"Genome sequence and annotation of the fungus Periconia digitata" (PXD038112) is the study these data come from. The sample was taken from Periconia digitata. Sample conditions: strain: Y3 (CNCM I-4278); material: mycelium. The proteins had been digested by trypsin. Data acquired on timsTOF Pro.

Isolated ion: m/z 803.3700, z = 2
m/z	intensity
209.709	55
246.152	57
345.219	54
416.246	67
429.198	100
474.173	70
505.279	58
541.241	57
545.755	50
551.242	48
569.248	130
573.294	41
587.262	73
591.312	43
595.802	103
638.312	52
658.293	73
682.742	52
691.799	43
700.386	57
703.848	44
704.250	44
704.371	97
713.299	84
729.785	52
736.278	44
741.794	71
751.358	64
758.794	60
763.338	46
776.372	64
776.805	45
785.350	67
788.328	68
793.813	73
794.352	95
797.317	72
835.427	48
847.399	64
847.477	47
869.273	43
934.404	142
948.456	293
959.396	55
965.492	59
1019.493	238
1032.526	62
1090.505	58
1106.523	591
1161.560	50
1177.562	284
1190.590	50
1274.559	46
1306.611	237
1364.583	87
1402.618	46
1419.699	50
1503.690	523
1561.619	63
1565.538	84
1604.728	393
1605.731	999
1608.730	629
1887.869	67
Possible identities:
1. ADLEASAN[Deamidated]ELSTAQGK, probability 95%
Mods: deamidation on N8
Precursor error: -17.1 ppm
Matched intensity: 29%
Bonds covered: 9 of 15
Protein: Uncharacterized protein (PDIGIT_LOCUS7175, A0A9W4UFV2)
Position in protein: 503-518
Residues whose order the peaks leave open: A1-D2, N8-L10, S11-A13, G15-K16
Marked peaks:
  429.198 b4+
  569.248 b6-H2O+
  573.294 y6-H2O+
  587.262 b6+
  591.312 y6+
  658.293 b7+
  948.456 y9+
  1019.493 y10+
  1106.523 y11+
  1177.562 y12+
  1274.559 b13+
  1306.611 y13+
  1402.618 b14+
  1419.699 y14+